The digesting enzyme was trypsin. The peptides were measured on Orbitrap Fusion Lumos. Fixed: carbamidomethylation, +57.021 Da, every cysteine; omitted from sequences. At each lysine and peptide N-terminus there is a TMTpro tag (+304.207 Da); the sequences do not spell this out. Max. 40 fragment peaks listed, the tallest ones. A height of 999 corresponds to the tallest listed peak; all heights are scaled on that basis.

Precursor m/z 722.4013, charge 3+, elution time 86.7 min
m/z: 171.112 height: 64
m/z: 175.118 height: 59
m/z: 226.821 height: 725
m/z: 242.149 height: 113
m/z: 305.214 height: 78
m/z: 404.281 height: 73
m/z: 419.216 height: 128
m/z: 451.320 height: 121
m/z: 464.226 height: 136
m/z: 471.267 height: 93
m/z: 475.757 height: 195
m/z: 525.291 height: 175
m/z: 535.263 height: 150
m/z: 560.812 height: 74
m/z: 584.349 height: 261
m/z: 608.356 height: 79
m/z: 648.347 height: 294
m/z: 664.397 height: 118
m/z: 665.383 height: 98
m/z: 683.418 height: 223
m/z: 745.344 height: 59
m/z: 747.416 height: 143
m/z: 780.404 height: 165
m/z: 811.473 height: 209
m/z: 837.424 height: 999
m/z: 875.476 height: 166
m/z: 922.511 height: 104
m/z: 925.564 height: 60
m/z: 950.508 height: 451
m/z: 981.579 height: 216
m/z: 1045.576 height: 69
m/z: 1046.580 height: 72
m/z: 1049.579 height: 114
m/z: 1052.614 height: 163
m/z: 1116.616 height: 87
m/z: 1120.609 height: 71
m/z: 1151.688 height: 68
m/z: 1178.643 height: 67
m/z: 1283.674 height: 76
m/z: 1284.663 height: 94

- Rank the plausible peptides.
  1. TTTGDGIVAGLQVLAAM(+15.99)AR: secure

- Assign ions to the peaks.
  171.11 = int(GI), 175.12 = y1, 242.15 = int(LQ), 305.21 = whole tag, 464.23 = y4, 471.27 = y5-CH4SO, 535.26 = y5, 584.35 = y6-CH4SO, 608.36 = b3, 648.35 = y6, 683.42 = y7-CH4SO, 747.42 = y7, 780.40 = b5, 811.47 = y8-CH4SO, 837.42 = b6, 875.48 = y8, 922.51 = a7, 950.51 = b7, 981.58 = y10-CH4SO, 1045.58 = y10, 1046.58 = y10+i, 1049.58 = b8, 1052.61 = y11-CH4SO, 1116.62 = y11, 1120.61 = b9, 1151.69 = y12-CH4SO

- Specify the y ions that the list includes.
  y1, y4, y5, y6, y7, y8, y10 and y11.

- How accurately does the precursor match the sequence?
  That is an error of -1.2 ppm, since the calculated m/z is 722.4022.

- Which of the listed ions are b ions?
  b3, b5, b6, b7, b8 and b9.